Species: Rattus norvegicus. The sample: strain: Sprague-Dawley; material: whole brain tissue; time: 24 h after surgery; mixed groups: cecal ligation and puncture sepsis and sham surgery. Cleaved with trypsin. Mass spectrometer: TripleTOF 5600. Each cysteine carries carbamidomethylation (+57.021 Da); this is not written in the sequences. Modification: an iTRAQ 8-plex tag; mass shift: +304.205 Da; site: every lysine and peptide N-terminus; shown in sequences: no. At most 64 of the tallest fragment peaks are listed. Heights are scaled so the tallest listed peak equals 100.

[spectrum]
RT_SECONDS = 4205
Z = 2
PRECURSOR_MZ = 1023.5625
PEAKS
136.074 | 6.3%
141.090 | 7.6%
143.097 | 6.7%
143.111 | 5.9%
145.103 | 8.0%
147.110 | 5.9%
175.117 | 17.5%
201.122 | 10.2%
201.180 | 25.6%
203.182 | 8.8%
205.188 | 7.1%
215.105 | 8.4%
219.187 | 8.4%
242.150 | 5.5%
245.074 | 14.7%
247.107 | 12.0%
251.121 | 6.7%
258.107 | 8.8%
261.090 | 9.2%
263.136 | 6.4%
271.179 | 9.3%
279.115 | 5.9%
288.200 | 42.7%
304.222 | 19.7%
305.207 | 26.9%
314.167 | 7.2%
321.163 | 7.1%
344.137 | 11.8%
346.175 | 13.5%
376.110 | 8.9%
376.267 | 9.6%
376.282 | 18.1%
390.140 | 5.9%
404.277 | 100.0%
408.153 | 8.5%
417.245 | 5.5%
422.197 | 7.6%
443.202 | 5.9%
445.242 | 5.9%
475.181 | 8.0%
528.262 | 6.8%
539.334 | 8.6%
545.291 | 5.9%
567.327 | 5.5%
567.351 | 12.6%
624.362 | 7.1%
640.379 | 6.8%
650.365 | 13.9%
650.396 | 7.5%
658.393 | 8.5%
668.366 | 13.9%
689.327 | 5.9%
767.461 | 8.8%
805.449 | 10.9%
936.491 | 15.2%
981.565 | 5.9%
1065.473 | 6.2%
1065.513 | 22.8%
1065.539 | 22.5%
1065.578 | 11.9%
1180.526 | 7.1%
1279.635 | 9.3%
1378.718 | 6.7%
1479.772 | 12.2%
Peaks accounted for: 175.12 is y1 +R | 288.20 is y2 +I | 417.25 is y3 +E | 658.39 is y6 +LAG | 805.45 is y7 +F | 936.49 is y8 +M | 1065.54 is y9 +E | 1279.64 is y11 +VD | 1378.72 is y12 +V | 1479.77 is y13 +T | 404.28 is b1 +V | 567.35 is b2 +Y | 767.46 is b4 +TV | 981.57 is b6 +VD | 271.18 is y2-NH3 | 640.38 is y6-H2O | 376.28 is a1 | 201.12 is internal TV | 242.15 is internal LAG | 245.07 is internal DE | 251.12 is internal MF-CO | 258.11 is internal AGE | 261.09 is internal EM | 279.12 is internal MF | 136.07 is Y immonium
Possible sequences:
1. VYTVVDEMFLAGEIR (prob. 0.99)
PTMs: only the fixed ones; Molecular formula: C86[13C]7H148N21[15N]O27S; Theoretical neutral mass: 2045.0810 Da; Bonds covered: 11 of 14; Source protein: AP-2 complex subunit sigma (Ap2s1, P62744); Order taken from the database: V5-D6, L10-G12